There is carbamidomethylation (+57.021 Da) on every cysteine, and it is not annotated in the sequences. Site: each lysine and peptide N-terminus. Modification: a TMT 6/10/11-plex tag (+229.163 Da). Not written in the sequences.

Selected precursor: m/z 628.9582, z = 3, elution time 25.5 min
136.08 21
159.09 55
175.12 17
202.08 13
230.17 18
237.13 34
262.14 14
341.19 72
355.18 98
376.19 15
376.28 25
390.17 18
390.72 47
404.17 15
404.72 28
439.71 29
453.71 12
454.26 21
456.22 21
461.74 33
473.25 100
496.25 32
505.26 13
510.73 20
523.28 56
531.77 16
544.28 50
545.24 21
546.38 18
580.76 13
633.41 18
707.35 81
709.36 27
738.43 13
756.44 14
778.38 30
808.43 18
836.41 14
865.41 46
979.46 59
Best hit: SHS[Phospho]WVNSAYAPGGSR
Match probability: 85%
Next best: S[Phospho]HSWVNSAYAPGGSR - 15%
The site of the modification is ambiguous.
Modified residues: phosphorylation on S3
Calculated monoisotopic mass: 1883.8519 Da
Explained intensity: 75%
Bond coverage: 10 of 14
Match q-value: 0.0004
Precursor neutral mass: 1883.853 Da
Stretches of unproven order: S1-H2, S3-W4, G12-S14
Peak labels for the first candidate:
136.08 21 immonium Y
159.09 55 immonium W
175.12 17 y1
202.08 13 internal NS
230.17 18 cleaved tag
237.13 34 y5^2
262.14 14 b3-H3PO4^2
341.19 72 unknown
355.18 98 b4-H3PO4^2
376.19 15 y4
376.28 25 unknown
390.17 18 unknown
390.72 47 unknown
404.17 15 b4^2
404.72 28 b5-H3PO4^2
439.71 29 unknown
453.71 12 b5^2
454.26 21 b2
456.22 21 y5-NH3
461.74 33 b6-H3PO4^2
473.25 100 y5
496.25 32 unknown
505.26 13 b7-H3PO4^2
510.73 20 b6^2
523.28 56 b3-H3PO4
531.77 16 unknown
544.28 50 y6
545.24 21 b7-H2O^2
546.38 18 unknown
580.76 13 b8-H2O^2
633.41 18 unknown
707.35 81 y7
709.36 27 b4-H3PO4
738.43 13 unknown
756.44 14 unknown
778.38 30 y8
808.43 18 b5-H3PO4
836.41 14 unknown
865.41 46 y9
979.46 59 y10

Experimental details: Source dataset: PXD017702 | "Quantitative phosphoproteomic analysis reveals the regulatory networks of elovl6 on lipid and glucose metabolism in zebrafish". The material is from Danio rerio. Liver lysis in 8 M urea, trypsin digestion, TMT labelling and pooling, high-pH reverse-phase fractionation into 6 fractions, IMAC phosphopeptide enrichment; nanoLC (EASY-nLC 1000) Q Exactive Plus DDA, HCD. Sample details: material: liver; extract: IMAC phosphopeptide enrichment; tmt mix: wild type and elovl6 knockout livers. For digestion, trypsin was used. The peptide ions were fragmented by HCD; the mass spectrometer was Q Exactive Plus.